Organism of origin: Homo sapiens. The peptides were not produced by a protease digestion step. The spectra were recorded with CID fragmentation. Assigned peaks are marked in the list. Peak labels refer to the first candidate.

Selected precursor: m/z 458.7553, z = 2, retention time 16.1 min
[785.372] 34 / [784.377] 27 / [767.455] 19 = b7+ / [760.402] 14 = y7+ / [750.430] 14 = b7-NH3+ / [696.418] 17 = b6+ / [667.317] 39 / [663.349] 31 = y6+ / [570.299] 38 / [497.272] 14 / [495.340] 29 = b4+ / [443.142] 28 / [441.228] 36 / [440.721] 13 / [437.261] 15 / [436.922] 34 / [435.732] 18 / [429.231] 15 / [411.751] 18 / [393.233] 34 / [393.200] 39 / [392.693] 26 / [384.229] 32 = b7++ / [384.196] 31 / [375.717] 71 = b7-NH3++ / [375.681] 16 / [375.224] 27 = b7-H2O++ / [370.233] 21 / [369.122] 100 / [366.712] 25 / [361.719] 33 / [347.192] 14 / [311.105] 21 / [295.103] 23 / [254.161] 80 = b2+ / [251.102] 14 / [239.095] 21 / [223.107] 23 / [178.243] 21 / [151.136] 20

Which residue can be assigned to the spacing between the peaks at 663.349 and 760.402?
For a gap of 97.053, the match is proline (P), with residue mass 97.053.

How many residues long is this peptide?
Length: 8 residues.

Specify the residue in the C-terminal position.
Methionine, written M.

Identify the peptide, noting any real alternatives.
{"RPKLSNAM": "confident, 99%"}

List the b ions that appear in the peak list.
b2, b4, b6 and b7.

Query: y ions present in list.
y6 and y7.

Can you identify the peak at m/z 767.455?
The ion b7+ gives the peak at m/z 767.455; it corresponds to the first 7 residues (RPKLSNA), charge 1+.

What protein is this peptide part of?
G protein pathway suppressor 2 (GPS2, Q13227), residues 7 to 14.